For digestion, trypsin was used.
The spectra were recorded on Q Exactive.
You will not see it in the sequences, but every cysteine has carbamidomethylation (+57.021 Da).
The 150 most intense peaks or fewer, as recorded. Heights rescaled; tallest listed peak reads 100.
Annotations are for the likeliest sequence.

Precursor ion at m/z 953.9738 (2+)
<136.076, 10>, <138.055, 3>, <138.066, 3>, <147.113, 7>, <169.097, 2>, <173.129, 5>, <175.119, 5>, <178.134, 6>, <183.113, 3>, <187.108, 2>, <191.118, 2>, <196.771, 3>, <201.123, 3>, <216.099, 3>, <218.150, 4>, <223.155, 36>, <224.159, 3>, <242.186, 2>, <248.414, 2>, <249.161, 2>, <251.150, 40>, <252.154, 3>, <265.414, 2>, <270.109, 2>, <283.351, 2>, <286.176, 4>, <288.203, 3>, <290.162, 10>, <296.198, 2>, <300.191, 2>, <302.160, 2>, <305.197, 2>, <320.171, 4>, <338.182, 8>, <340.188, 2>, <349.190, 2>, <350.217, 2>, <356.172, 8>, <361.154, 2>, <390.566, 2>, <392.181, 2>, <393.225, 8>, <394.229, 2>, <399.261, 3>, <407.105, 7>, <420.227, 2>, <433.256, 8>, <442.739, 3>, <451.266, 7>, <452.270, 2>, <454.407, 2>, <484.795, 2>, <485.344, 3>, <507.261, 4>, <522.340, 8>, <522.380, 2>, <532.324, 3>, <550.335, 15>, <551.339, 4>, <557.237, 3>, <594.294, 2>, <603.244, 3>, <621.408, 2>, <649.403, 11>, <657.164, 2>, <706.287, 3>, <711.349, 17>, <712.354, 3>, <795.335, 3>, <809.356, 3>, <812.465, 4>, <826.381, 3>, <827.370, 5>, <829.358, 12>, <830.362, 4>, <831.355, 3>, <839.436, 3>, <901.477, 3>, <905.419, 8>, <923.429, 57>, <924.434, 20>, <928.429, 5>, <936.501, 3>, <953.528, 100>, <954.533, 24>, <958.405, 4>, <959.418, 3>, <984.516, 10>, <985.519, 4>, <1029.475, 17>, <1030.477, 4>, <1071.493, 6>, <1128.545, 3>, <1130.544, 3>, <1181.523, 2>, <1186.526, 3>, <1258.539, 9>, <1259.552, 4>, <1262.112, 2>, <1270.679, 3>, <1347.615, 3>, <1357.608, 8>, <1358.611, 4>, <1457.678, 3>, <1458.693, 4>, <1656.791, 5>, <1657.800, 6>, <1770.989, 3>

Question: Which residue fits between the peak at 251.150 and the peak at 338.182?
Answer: The residue mass of serine (S) is 87.032, which matches the gap of 87.032.

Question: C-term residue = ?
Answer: Lysine, written K.

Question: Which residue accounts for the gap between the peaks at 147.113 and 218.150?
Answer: The separation is 71.037, consistent with alanine (A) at residue mass 71.037.

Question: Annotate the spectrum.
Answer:
- 147.11: y1 +K
- 218.15: y2 +A
- 349.19: y3 +M
- 420.23: y4 +A
- 507.26: y5 +S
- 711.35: y7 +GF
- 826.38: y8 +N[Deamidated]
- 923.43: y9 +P
- 1258.54: y12 +YGD
- 1357.61: y13 +V
- 1656.79: y16 +SLV
- 251.15: b2 +HI
- 338.18: b3 +S
- 451.27: b4 +L
- 550.34: b5 +V
- 649.40: b6 +V
- 812.47: b7 +Y
- 984.52: b9 +GD
- 201.12: y2-17
- 809.36: y8-17
- 905.42: y9-18
- 320.17: b3-18
- 433.26: b4-18
- 532.32: b5-18
- 223.16: a2
- 522.34: a5
- 621.41: a6
- 270.11: int GDP
- 300.19: int SLV
- 361.15: int SAMA
- 399.26: int SLVV
- 136.08: imm(Y)
- 224.16: a2 iso1
- 252.15: b2 iso1
- 452.27: b4 iso1
- 551.34: b5 iso1
- 712.35: y7 iso1
- 924.43: y9 iso1
- 985.52: b9 iso1
- 1259.55: y12 iso1
- 1358.61: y13 iso1
- 1657.80: y16 iso1

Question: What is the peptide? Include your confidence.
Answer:
1. HISLVVYGDPN[Deamidated]GFSAMAK (prob. 0.99)

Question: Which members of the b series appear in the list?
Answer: b2, b3, b4, b5, b6, b7 and b9.